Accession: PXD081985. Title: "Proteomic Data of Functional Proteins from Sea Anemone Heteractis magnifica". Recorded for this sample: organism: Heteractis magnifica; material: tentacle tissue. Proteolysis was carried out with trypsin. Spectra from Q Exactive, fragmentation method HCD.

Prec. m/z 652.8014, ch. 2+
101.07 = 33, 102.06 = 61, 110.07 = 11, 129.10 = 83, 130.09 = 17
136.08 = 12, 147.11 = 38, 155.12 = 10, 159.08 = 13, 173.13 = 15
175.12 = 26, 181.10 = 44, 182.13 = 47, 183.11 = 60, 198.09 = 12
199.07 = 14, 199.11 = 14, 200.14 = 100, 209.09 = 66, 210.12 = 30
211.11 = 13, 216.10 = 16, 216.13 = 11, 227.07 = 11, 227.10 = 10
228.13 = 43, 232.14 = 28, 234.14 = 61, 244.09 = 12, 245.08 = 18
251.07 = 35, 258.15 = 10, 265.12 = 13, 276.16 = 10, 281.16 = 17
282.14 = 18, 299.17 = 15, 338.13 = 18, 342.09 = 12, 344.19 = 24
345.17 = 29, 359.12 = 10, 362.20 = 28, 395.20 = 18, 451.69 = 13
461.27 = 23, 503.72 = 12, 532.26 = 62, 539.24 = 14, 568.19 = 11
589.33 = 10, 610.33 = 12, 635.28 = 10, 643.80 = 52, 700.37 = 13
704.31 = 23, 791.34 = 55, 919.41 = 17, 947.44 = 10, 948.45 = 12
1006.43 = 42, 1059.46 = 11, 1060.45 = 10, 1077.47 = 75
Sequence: QVASQSGDHYGR (99%)
PTMs: none
Theoretical neutral mass: 1303.5905 Da
Explained intensity: 48%
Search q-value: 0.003
Precursor neutral mass: 1303.588 Da
Interpreted peaks:
* 175.12 = y1 +R
* 232.14 = y2 +G
* 395.20 = y3 +Y
* 532.26 = y4 +H
* 704.31 = y6 +GD
* 791.34 = y7 +S
* 919.41 = y8 +Q
* 1006.43 = y9 +S
* 503.72 = y9 2+
* 1077.47 = y10 +A
* 539.24 = y10 2+
* 228.13 = b2 +QV
* 299.17 = b3 +A
* 451.69 = y8-NH3 2+
* 1059.46 = y10-H2O
* 1060.45 = y10-NH3
* 210.12 = b2-H2O
* 211.11 = b2-NH3
* 281.16 = b3-H2O
* 282.14 = b3-NH3
* 101.07 = a1
* 200.14 = a2
* 643.80 = parent-H2O 2+
* 159.08 = int(AS)
* 198.09 = int(SQ-H2O)
* 216.10 = int(SQ)
* 258.15 = int(VAS)
* 110.07 = immonium H
* 136.08 = immonium Y